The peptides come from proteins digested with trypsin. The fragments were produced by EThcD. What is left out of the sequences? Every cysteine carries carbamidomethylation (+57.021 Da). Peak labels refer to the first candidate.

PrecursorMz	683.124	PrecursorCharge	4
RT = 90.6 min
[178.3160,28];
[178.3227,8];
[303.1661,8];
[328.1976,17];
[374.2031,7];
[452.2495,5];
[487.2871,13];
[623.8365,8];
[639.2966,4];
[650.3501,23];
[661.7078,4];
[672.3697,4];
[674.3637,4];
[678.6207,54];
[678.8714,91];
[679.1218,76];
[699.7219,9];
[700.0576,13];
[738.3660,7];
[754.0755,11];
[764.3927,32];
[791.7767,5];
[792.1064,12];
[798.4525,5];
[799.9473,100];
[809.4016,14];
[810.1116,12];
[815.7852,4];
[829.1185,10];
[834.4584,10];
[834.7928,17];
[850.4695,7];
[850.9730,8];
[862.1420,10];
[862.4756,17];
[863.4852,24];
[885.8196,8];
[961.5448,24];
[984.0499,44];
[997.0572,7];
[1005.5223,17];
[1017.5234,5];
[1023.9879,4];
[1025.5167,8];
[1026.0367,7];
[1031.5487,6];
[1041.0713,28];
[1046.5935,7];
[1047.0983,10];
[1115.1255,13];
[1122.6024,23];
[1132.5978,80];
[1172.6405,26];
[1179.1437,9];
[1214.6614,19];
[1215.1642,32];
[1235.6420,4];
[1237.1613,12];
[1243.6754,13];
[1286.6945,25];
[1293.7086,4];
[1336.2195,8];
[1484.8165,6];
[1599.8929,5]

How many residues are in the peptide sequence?
Residue count: 26.

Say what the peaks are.
661.7078,y19³⁺
699.7219,y20³⁺ +N
754.0755,y21³⁺ +Y
791.7767,y22³⁺ +L
834.4584,y24³⁺ +GA
639.2966,z5
738.3660,z6 +V
809.4016,z7 +A
1005.5223,z9 +VP
623.8365,z12²⁺ +VAA
799.9473,z15²⁺ +RPV
850.4695,z16²⁺ +T
984.0499,z19²⁺ +APV
1041.0713,z20²⁺ +N
1122.6024,z21²⁺ +Y
1179.1437,z22²⁺ +L
1214.6614,z23²⁺ +A
810.1116,z23³⁺
829.1185,z24³⁺ +G
862.1420,z25³⁺ +V
303.1661,c3 +EVG
374.2031,c4 +A
487.2871,c5 +L
650.3501,c6 +Y
764.3927,c7 +N
1031.5487,c10 +APV
1132.5978,c11 +T
1484.8165,c14 +RPV
863.4852,c17²⁺ +VAA
961.5448,c19²⁺ +VP
997.0572,c20²⁺ +A
1046.5935,c21²⁺ +V
1115.1255,c22²⁺ +H
1172.6405,c23²⁺ +D
1237.1613,c24²⁺ +E
1286.6945,c25²⁺ +V
672.3697,y13-H2O²⁺
1599.8929,z15+H
452.2495,b5-H2O
678.6207,parent-H2O⁴⁺
678.8714,parent-NH3⁴⁺
679.1218,parent-NH3⁴⁺ 13C
700.0576,y20³⁺ 13C
792.1064,y22³⁺ 13C
834.7928,y24³⁺ 13C
850.9730,z16²⁺ 13C
862.4756,z25³⁺ 13C
1047.0983,c21²⁺ 13C
1215.1642,z23²⁺ 13C

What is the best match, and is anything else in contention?
EVGALYNAPVTRPVVAAVPAVHDEVR
Confidence: 0.99

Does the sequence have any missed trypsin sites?
Zero missed sites.

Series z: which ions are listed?
z5, z6, z7, z9, z12, z15, z16, z19, z20, z21, z22, z23, z24 and z25.